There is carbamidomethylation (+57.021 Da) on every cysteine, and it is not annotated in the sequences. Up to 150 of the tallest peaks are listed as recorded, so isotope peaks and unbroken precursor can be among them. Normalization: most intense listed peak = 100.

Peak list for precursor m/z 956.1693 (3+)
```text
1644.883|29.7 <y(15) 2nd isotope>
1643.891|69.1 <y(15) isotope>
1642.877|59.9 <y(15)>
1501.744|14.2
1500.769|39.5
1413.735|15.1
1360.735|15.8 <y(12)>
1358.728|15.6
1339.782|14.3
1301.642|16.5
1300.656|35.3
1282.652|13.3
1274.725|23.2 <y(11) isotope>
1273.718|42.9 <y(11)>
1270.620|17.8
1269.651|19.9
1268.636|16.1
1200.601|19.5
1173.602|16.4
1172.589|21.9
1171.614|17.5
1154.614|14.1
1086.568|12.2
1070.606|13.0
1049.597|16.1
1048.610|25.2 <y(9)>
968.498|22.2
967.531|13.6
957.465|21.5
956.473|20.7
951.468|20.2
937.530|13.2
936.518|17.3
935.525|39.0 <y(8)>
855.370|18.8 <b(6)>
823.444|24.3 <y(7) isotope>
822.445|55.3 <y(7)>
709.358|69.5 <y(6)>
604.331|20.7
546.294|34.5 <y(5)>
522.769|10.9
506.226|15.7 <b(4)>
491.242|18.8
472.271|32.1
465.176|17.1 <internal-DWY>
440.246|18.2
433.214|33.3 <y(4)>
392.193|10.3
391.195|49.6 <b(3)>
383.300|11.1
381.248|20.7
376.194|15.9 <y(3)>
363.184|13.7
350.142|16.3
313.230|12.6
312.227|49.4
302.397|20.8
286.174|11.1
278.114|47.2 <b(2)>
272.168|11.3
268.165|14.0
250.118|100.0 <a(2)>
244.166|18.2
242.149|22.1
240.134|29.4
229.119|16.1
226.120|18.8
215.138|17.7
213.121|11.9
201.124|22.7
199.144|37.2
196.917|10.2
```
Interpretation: NYLDWYLQKPGQSPQLLIYLGSNR
Reliability: 0.99
PTMs: none; Molecular formula: C133H200N34O37; Monoisotopic mass: 2865.4814 Da; From protein: Immunoglobulin kappa variable 2D-28 (IGKV2D-28, P01615); Protein positions: 56-79; Neutral mass: 2865.486 Da; Termini: one end was not made by the enzyme; Residues whose order the peaks leave open: N1-Y2, W5-Y6, L7-K9, P10-Q12, P14-Q15, S22-R24

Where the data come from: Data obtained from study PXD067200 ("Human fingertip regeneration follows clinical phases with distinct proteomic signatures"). The analysed material came from Homo sapiens. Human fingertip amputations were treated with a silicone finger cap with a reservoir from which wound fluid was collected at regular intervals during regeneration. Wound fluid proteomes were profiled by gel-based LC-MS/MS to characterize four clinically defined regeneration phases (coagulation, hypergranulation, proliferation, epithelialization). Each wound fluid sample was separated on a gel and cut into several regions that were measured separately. Conditions of this sample: material: wound fluid; clinical group: fingertip amputation wound; treatment: silicone finger cap. enzyme=trypsin. Instrument: Q Exactive HF.